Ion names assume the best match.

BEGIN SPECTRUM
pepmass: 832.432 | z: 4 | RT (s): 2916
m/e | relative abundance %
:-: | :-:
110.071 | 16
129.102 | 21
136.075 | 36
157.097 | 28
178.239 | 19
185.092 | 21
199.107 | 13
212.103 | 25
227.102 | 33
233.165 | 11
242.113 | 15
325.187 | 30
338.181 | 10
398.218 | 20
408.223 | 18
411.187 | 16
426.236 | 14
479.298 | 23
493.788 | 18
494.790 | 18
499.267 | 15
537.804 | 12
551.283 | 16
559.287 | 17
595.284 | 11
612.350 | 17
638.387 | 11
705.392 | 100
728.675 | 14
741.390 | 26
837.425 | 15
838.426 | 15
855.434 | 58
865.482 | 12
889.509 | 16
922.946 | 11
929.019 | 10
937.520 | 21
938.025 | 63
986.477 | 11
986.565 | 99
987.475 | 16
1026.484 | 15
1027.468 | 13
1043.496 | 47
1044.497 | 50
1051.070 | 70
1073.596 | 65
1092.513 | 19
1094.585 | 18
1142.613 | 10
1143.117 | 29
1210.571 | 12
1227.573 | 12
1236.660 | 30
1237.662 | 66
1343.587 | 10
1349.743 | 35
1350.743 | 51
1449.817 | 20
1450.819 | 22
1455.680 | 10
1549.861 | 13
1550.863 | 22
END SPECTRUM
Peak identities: y4 (479.298); y6 +PE (705.392); y8 +AL (889.509); y9 +P (986.565); y9++ (493.788); y10 +S (1073.596); y11 +Y (1236.660); y12 +L (1349.743); y14 +TV (1549.861); y17++ +PNL (937.520); y21++ (1142.613); b3 +FLH (398.218); b4 +T (499.267); b5 +L (612.350); b6 +E (741.390); b7 +N (855.434); b8 +M (986.477); b9 +G (1043.496); b11 +PS (1227.573); y1-H2O (129.102); y17-NH3++ (929.019); b7-H2O (837.425); a2 (233.165); int PS-CO (157.097); int PS (185.092); int PE-CO (199.107); int PN (212.103); int PE (227.102); int GPS (242.113); int PNL (325.187); int PSPE (411.187); int PNLT (426.236); int PEPNL (551.283); int PEGFK (559.287); int PNLTVL (638.387); imm. H (110.071); imm. Y (136.075); b7-H2O M+1 (838.426); b9 M+1 (1044.497); y12 M+1 (1350.743); y14 M+1 (1550.863)
Putative peptide: FLHTLENMGPSPEPNLTVLYSPALPEGFKK (very strong, 99%)
PTMs: none | Elemental formula: C154H236N36O44S | Calculated mass: 3325.7057 Da

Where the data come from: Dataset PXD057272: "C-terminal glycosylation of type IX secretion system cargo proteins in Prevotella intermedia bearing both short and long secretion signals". The sample was taken from Prevotella intermedia ATCC 25611 = DSM 20706. Recorded for this sample: strain: ATCC 25611; medium: brain-heart infusion and tryptic soy broth with hemin, vitamin K and cysteine; time: 24 h growth. The peptides come from proteins digested with trypsin. MS/MS on Orbitrap Fusion Lumos, fragmentation by HCD.